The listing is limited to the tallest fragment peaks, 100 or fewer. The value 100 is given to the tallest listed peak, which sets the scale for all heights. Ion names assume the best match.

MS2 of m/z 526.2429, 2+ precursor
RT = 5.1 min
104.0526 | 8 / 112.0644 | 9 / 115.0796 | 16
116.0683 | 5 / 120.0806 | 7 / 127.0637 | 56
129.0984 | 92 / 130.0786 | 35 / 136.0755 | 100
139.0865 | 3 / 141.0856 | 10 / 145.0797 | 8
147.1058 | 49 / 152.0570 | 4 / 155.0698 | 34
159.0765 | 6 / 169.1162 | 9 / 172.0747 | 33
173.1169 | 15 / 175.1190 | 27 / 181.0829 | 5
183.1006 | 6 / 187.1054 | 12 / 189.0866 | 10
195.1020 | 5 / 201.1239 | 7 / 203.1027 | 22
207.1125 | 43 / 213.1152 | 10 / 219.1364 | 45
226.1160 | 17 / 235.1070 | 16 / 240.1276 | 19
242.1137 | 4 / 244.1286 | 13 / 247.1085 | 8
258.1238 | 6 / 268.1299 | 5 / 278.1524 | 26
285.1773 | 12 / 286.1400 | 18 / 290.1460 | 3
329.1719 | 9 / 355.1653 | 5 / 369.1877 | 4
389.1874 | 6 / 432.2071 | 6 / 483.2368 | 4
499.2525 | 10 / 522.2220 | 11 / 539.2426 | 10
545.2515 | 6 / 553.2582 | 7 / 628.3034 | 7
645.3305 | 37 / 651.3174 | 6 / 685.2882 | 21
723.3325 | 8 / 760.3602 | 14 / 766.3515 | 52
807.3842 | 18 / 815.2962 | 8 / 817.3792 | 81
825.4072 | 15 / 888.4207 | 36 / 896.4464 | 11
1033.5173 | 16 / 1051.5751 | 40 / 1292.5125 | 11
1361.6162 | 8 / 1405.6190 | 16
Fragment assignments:
136.0755 → imm Y
175.1190 → y1
207.1125 → a2
235.1070 → b2
290.1460 → y2
628.3034 → y6-NH3
645.3305 → y6
760.3602 → y7
817.3792 → y8
888.4207 → y9
Call: YAGDGAQVDR
Match probability: 0.99
Other candidates: -
Modified residues: none | Chemical formula: C43H66N14O17 | Precursor error: -1.7 ppm | Bond coverage: 6 of 9 | Observed mass: 1050.471 Da

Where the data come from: Proteolysis was carried out with trypsin.